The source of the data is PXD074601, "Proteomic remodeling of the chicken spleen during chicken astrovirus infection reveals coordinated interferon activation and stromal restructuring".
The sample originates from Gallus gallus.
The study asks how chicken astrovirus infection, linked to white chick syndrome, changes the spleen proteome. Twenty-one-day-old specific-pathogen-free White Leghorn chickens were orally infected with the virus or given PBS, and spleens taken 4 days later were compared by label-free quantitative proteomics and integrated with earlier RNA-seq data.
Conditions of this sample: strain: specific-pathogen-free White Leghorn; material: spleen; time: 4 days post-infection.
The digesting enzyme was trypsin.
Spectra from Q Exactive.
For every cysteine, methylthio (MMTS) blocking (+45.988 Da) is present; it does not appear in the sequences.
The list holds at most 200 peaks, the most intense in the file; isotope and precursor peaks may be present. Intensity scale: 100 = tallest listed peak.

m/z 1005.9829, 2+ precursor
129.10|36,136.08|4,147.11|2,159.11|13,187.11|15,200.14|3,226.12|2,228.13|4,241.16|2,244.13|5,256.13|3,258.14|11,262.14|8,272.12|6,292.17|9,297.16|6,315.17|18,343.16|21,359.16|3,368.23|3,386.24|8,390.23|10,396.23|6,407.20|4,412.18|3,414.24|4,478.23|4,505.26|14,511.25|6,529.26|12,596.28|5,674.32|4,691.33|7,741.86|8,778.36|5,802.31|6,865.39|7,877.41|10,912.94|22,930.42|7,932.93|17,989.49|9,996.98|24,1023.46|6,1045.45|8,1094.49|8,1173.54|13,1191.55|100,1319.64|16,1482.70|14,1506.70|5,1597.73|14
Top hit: SVAGVDYKPASASSADDKDK
Certainty: very high
Competing matches: -
Formula: C84H135N23O34
Calculated monoisotopic mass: 2009.9542 Da
Precursor mass error: -1.5 ppm
Matched intensity: 89%
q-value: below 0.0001
Measured neutral mass: 2009.951 Da
Peaks accounted for: 129.10 -> y1-H2O | 136.08 -> immonium Y | 147.11 -> y1 | 159.11 -> a2 | 187.11 -> b2 | 228.13 -> int(VAG) | 244.13 -> y2-H2O | 256.13 -> int(PAS) | 262.14 -> y2 | 272.12 -> int(GVD) | 292.17 -> int(YK) | 297.16 -> b4-H2O | 315.17 -> b4 | 343.16 -> int(AGVD) | 359.16 -> int(DDK) | 386.24 -> a5 | 390.23 -> y3 | 396.23 -> b5-H2O | 414.24 -> b5 | 505.26 -> y4 | 511.25 -> b6-H2O | 529.26 -> b6 | 596.28 -> y12++ | 674.32 -> b7-H2O | 691.33 -> y6 | 741.86 -> y14++ | 778.36 -> y7 | 865.39 -> y8 | 877.41 -> y17++ | 912.94 -> y18++ | 932.93 -> b19++ | 996.98 -> precursor-H2O++ | 1023.46 -> y10 | 1094.49 -> y11 | 1173.54 -> y12-H2O | 1191.55 -> y12 | 1319.64 -> y13 | 1482.70 -> y14 | 1506.70 -> b16 | 1597.73 -> y15